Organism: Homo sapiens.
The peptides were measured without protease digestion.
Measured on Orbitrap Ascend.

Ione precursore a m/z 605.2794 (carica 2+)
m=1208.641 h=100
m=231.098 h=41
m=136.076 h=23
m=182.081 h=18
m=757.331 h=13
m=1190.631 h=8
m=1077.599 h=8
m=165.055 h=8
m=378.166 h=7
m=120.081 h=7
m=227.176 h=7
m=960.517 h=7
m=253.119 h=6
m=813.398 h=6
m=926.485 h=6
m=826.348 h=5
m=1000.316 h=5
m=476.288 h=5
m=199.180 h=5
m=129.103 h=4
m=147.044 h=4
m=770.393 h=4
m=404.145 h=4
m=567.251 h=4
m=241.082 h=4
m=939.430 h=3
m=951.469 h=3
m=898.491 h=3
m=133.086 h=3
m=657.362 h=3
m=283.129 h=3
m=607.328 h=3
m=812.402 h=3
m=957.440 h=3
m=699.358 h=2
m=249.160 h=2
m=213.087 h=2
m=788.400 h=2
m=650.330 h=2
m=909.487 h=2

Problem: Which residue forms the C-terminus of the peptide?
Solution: The residue is tyrosine (Y).

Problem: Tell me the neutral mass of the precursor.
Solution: (m/z − 1.00728) × 2 = 1208.544 Da.

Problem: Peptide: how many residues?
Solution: Length: 9 residues.

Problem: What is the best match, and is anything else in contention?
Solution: EEYMKYLAY, secure, 99%

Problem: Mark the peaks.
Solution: y1 182.081; y2 253.119; y5 657.362; y6 788.400; y7 951.469; b7 957.440; b2-H2O 241.082; b3-H2O 404.145; b6-H2O 826.348; b7-H2O 939.430; a2 231.098; int(KYLA) 476.288; Y immonium 136.076

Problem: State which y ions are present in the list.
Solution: y1, y2, y5, y6 and y7.

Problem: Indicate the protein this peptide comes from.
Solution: GDP-fucose protein O-fucosyltransferase 4 (FUT11, Q495W5), residues 345 to 353.

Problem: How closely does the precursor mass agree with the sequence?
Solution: Using the theoretical m/z of 605.2785, one obtains an error of +1.6 ppm.

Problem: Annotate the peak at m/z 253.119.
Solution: The peak at m/z 253.119 comes from y2, that is, the last 2 residues (AY), charge 1+.